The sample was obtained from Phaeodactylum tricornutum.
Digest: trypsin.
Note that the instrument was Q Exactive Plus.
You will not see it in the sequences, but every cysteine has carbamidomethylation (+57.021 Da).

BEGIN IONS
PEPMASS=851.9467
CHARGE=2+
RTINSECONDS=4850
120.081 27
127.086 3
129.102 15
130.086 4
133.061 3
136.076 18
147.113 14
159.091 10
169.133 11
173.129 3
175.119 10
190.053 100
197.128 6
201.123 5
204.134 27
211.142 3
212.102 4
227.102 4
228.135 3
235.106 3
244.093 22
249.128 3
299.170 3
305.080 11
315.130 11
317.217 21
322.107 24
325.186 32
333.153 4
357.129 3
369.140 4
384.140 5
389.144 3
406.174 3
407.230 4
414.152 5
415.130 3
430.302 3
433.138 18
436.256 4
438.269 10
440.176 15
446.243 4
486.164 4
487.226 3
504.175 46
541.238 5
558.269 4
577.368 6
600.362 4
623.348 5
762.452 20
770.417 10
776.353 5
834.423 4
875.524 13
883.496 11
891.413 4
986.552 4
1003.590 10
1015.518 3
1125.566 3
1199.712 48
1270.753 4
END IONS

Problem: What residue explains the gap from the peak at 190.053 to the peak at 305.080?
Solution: The residue matching the gap of 115.027 is aspartate (D), residue mass 115.027.

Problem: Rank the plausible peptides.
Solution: (ac)-M(ox)DQAPVQIGQFILGK
Assignment confidence: 99%
Other contenders: n/a

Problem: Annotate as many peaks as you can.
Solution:
120.081,immonium F
129.102,y1-H2O
130.086,y1-NH3
147.113,y1
169.133,internal PV-CO
190.053,b1
197.128,internal PV
204.134,y2
228.135,internal VQ
244.093,internal DQ
299.170,internal QIG
305.080,b2
315.130,internal DQA
317.217,y3
325.186,internal PVQ
333.153,internal GQF
369.140,b3-CH4SO
415.130,b3-H2O
430.302,y4
433.138,b3
438.269,y8²⁺
440.176,b4-CH4SO
486.164,b4-H2O
504.175,b4
577.368,y5
600.362,y11²⁺
623.348,internal PVQIGQ
762.452,y7
1003.590,y9
1199.712,y11
1270.753,y12

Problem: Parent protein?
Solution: Uncharacterized protein (PTTT1_LOCUS4280, A0A8J9RZR0), residues 1 to 15.

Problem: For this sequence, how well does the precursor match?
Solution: Referenced to the computed m/z of 851.9453, the error is +1.7 ppm.

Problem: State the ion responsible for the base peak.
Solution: The annotation at m/z 190.053 is b1, which stands for the first residue (M), charge 1+.